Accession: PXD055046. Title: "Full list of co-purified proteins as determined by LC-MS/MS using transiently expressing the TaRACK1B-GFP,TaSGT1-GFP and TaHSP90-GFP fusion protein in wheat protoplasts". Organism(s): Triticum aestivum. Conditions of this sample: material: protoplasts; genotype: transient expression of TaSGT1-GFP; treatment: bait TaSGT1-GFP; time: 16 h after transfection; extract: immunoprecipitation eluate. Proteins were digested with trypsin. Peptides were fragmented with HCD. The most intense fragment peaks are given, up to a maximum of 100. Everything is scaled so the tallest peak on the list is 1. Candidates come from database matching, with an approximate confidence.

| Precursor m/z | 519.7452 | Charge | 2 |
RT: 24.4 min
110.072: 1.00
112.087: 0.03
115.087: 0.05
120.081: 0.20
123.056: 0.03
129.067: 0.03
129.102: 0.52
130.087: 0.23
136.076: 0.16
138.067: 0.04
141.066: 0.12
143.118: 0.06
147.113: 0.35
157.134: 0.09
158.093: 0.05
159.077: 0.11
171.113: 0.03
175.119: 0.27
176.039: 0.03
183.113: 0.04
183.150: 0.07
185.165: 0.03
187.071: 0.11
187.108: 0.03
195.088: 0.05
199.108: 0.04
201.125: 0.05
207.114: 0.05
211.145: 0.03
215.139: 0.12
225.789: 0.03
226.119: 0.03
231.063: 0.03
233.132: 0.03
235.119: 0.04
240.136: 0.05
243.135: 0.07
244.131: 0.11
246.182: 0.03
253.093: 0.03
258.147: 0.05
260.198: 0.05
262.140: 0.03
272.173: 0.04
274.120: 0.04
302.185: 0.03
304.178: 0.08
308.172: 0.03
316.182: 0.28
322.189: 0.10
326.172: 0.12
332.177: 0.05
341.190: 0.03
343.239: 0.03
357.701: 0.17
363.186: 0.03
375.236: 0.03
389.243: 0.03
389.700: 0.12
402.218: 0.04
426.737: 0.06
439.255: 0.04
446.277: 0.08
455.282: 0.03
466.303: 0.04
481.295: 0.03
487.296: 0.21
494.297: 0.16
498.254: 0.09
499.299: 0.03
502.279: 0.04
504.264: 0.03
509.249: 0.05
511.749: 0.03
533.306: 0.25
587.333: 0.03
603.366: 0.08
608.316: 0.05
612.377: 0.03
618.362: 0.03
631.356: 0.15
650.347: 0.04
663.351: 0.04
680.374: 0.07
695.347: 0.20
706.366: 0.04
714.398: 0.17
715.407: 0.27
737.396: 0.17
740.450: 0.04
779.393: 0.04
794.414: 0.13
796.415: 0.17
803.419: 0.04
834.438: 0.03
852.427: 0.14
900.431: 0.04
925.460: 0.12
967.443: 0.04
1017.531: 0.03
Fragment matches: y1 +R (175.119), y3 +TV (375.236), y4 +A (446.277), y5 +S (533.306), y6 +F (680.374), y7 +G (737.396), y8 +D (852.427), y9 +D (967.443), b2 +AD (187.071), y1-NH3 (158.093), y6-NH3 (663.351), y6-NH3 2+ (332.177), a2 (159.077), immonium R-NH3 (112.087), immonium F (120.081)
Match: ADDGFSATVR [99%]
Modifications: none
Chemical formula: C43H67N13O17
Calculated mass: 1037.4778 Da
Precursor mass error: -1.9 ppm
Intensity explained: 18%
Bond coverage: 8 of 9
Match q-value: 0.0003
Residues whose order the peaks leave open: T8-V9